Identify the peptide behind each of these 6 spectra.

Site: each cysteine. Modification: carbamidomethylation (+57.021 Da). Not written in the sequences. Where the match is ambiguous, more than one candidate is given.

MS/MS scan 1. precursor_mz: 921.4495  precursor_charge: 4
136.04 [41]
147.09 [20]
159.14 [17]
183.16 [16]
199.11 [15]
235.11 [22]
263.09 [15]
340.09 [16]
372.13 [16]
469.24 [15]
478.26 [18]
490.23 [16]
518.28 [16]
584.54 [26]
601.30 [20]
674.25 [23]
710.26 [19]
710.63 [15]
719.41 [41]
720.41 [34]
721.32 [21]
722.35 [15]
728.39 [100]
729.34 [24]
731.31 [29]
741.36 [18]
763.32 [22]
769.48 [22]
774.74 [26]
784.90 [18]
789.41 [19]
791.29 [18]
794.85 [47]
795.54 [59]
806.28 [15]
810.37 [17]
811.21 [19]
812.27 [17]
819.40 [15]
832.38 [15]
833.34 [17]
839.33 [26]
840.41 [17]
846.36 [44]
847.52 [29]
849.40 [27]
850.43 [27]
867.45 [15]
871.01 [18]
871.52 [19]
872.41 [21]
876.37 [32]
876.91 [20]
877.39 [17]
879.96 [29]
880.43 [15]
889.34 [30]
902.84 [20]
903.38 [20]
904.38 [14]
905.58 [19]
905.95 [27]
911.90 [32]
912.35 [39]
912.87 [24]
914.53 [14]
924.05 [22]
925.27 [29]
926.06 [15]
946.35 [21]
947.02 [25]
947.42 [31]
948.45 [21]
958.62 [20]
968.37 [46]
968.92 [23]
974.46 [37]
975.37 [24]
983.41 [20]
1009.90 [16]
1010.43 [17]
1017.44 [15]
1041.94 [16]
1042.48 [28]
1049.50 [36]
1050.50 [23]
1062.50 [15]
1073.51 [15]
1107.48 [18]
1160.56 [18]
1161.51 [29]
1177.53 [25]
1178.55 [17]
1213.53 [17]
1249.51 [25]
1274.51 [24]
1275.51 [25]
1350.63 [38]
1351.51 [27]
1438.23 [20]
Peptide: DRFVLSAGHGCM(ox)LQYALM(ox)HLTGYDSVPIEEIK 0.99
Modified residues: oxidation on M12 and oxidation on M18 | Bond coverage: 14 of 31 | Precursor neutral mass: 3681.769 Da
Peak annotations:
y1: 147.09
y6: 728.39
y8: 914.53
y11: 1249.51
y12: 1350.63
b7: 789.41
b8: 846.36
b9: 983.41
b12++: 674.25
b14++: 794.85
b15++: 876.37
b16++: 912.35
b17++: 968.37
b18++: 1041.94
y3-NH3: 372.13
y4 or b4: 518.28
imm. Y: 136.04
y6 isotope: 729.34
b8 isotope: 847.52
y12 isotope: 1351.51

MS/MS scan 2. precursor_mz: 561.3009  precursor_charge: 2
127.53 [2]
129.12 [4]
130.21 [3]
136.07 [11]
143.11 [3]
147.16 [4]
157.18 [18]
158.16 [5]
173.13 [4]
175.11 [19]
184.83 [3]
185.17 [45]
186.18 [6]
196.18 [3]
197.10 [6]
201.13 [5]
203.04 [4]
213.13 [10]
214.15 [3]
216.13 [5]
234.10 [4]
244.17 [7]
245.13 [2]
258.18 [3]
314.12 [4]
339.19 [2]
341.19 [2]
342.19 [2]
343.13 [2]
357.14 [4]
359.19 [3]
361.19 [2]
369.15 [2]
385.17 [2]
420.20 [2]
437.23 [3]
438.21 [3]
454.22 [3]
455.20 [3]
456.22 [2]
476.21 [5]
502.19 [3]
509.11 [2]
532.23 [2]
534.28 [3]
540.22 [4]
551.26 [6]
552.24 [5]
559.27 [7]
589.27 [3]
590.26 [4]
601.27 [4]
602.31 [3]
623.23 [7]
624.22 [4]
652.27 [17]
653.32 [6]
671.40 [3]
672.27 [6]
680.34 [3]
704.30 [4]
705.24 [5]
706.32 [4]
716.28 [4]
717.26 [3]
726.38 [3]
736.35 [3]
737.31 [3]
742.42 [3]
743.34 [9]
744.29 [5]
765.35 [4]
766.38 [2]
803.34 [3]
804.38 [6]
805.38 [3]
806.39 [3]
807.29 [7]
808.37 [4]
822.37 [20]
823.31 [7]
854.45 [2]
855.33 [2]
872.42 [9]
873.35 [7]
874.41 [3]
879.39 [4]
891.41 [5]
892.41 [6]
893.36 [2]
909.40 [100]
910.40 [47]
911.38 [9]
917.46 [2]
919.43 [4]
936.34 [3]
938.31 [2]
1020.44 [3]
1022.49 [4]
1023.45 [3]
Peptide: VISGLTNFDR 0.99
Modified residues: none | Bond coverage: 8 of 9 | Precursor neutral mass: 1120.587 Da
Peak annotations:
y1: 175.11
y3: 437.23
y4: 551.26
y5: 652.27
y6: 765.35
y7: 822.37
y8: 909.40
y9: 1022.49
b2: 213.13
b4: 357.14
y1-H2O: 157.18
y3-NH3: 420.20
y8-H2O: 891.41
y8-NH3: 892.41
b4-H2O: 339.19
a2: 185.17
y5 isotope: 653.32
y6 isotope: 766.38
y7 isotope: 823.31
y8-NH3 isotope: 893.36
y8 isotope: 910.40
y9 isotope: 1023.45

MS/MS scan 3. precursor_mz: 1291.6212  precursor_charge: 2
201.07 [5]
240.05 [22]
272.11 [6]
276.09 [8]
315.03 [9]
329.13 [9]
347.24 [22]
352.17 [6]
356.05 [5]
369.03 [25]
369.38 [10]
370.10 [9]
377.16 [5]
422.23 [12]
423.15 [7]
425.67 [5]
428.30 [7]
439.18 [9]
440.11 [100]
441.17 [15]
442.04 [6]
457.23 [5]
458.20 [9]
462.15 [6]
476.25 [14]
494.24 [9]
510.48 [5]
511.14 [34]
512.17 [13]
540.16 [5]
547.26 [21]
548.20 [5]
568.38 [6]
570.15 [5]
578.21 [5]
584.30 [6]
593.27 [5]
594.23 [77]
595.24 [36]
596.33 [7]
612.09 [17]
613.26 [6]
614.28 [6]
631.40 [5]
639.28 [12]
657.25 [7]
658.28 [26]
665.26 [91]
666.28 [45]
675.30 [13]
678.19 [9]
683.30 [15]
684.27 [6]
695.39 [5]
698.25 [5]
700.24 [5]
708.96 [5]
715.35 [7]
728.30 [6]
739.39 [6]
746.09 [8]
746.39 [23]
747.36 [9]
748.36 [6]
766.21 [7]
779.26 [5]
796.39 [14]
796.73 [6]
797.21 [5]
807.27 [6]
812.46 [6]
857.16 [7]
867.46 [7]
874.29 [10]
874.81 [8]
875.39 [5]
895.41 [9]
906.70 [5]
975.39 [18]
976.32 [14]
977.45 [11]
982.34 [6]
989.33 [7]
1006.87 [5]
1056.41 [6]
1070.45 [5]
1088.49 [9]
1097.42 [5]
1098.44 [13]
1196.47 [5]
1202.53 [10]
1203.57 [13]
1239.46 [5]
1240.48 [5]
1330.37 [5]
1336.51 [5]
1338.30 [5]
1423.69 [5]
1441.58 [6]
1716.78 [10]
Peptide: (pyro)-QQEAATALAEQQQNLTQAQAEAEK 0.99
Modified residues: cyclisation to pyroglutamate on the N-terminus | Bond coverage: 18 of 23 | Precursor neutral mass: 2581.228 Da
Peak annotations:
y2: 276.09
y3: 347.24
y4: 476.25
y5: 547.26
y6: 675.30
y7: 746.39
y8: 874.29
y9: 975.39
y10: 1088.49
y11: 1202.53
b2: 240.05
b3: 369.03
b4: 440.11
b5: 511.14
b6: 612.09
b7: 683.30
b8: 796.39
b9: 867.46
y3-H2O: 329.13
y4-H2O: 458.20
y6-H2O: 657.25
y6-NH3: 658.28
y7-H2O: 728.30
y10-H2O: 1070.45
y13-NH3: 1441.58
b3-NH3: 352.17
b4-H2O: 422.23
b5-NH3: 494.24
b6-H2O: 594.23
b7-H2O: 665.26
b8-NH3: 779.26
a6: 584.30
b4 isotope: 441.17
b5 isotope: 512.17
y5 isotope: 548.20
b6-H2O isotope: 595.24
b6 isotope: 613.26
b7-H2O isotope: 666.28
b7 isotope: 684.27
y7 isotope: 747.36
y9 isotope: 976.32

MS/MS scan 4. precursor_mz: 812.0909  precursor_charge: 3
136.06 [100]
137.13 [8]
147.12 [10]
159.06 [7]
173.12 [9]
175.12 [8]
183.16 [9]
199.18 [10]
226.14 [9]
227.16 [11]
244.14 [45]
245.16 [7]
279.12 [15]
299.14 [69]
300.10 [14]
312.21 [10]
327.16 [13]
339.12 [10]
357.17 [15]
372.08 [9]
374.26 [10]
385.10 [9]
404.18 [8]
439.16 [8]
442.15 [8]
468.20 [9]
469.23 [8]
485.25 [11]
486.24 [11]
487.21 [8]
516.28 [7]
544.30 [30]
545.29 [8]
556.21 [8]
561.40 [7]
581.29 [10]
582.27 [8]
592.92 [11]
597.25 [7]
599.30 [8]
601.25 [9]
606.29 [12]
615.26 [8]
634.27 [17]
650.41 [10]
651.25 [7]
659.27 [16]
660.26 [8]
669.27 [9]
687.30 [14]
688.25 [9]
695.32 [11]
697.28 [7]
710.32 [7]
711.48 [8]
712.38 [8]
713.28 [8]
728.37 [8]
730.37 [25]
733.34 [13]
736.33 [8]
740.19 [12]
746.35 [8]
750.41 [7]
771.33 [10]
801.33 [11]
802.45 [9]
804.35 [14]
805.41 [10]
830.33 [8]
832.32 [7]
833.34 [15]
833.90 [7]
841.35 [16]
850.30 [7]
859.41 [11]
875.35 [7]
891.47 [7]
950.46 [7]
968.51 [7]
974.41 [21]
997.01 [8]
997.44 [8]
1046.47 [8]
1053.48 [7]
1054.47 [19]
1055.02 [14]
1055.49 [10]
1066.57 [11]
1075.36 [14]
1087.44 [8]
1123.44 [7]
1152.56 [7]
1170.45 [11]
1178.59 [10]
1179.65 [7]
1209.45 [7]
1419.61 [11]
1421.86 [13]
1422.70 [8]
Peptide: YYDGTEFHPIKELLLEELPK 0.99
Modified residues: none | Bond coverage: 11 of 19 | Precursor neutral mass: 2433.251 Da
Peak annotations:
y1: 147.12
y2: 244.14
y3: 357.17
y4: 486.24
y5: 615.26
y6: 728.37
y7: 841.35
y12: 1421.86
y12++: 711.48
y16++: 968.51
y17++: 997.01
y18++: 1054.47
b2: 327.16
b3: 442.15
y2-H2O: 226.14
y2-NH3: 227.16
y6-H2O: 710.32
y9-NH3: 1066.57
a2: 299.14
imm. Y: 136.06
y12 isotope: 1422.70

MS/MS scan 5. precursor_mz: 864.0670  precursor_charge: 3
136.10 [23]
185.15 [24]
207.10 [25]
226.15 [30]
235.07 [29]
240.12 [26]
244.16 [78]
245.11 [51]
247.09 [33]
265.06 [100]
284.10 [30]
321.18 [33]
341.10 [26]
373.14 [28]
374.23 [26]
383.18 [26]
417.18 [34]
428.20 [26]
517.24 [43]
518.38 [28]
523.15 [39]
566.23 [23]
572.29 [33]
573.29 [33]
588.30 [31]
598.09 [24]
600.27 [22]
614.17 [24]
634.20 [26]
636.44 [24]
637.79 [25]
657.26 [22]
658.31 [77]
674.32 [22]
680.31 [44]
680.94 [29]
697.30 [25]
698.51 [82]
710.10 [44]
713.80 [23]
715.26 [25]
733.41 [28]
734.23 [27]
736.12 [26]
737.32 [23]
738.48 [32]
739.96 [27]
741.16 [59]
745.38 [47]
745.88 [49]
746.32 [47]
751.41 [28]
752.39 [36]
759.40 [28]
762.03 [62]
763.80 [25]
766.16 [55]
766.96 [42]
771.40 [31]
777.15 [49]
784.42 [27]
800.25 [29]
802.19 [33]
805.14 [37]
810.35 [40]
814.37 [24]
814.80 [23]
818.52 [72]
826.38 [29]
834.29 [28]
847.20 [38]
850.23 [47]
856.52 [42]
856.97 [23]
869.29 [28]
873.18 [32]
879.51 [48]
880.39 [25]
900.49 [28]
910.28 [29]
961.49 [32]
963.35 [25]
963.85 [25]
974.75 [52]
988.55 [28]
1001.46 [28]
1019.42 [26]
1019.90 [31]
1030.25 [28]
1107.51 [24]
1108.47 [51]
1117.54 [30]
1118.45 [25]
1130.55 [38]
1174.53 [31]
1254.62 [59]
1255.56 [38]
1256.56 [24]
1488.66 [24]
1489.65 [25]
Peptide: EYPM(ox)QSVHNPHFFECVINTPK 0.99
Modified residues: oxidation on M4 | Bond coverage: 9 of 20 | Precursor neutral mass: 2589.179 Da
Peak annotations:
y2: 244.16
y5: 572.29
y9: 1107.51
y10: 1254.62
y12: 1488.66
y13++: 802.19
y16++: 963.85
b6: 752.39
b8: 988.55
b10++: 600.27
y2-H2O: 226.15
y7-NH3: 814.37
b7-NH3: 834.29
b12-H2O++: 733.41
a2: 265.06
imm. Y: 136.10
y10 isotope: 1255.56
y12 isotope: 1489.65

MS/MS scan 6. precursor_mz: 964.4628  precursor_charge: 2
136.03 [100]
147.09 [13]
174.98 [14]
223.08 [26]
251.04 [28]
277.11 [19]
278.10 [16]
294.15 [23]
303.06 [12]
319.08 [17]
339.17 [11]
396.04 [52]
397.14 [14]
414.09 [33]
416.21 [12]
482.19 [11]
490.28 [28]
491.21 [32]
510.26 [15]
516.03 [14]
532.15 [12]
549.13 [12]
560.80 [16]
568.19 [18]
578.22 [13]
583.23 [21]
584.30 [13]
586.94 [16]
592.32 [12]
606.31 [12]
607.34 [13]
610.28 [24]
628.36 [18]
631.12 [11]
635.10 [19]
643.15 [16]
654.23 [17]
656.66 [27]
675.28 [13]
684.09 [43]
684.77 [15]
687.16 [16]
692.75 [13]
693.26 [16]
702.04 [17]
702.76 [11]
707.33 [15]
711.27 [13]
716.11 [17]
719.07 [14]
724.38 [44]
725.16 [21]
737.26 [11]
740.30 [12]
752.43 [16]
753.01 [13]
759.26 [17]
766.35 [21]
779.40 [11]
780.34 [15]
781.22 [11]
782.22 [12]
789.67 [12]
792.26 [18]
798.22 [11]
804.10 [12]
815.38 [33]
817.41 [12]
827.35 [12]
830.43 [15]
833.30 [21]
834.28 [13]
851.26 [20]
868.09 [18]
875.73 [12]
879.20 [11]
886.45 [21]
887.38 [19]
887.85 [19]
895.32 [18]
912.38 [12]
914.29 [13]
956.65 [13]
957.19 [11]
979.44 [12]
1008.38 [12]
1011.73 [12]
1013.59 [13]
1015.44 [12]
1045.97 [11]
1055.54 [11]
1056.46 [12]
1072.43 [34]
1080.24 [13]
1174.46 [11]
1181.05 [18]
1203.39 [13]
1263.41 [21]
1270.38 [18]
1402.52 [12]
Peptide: YSYLNNTGEAHSTPVFK 0.99
Modified residues: none | Bond coverage: 9 of 16 | Precursor neutral mass: 1926.911 Da
Peak annotations:
y1: 147.09
y2: 294.15
y4: 490.28
y7: 815.38
y8: 886.45
y9: 1015.44
y10: 1072.43
b2: 251.04
b3: 414.09
y2-NH3: 277.11
b3-H2O: 396.04
b6-H2O: 737.26
b8-H2O: 895.32
a2: 223.08
b3-H2O isotope: 397.14

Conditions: Source organism: Trichodesmium erythraeum IMS101. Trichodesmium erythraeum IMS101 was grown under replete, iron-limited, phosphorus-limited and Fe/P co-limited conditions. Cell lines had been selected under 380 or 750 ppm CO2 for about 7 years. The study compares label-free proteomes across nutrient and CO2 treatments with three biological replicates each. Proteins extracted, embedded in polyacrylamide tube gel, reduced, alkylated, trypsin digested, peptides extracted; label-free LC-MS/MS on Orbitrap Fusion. Recorded for this sample: strain: IMS101. Digestion was done with trypsin. Which instrument? Orbitrap Fusion. Fragment tolerance: 0.5 m/z.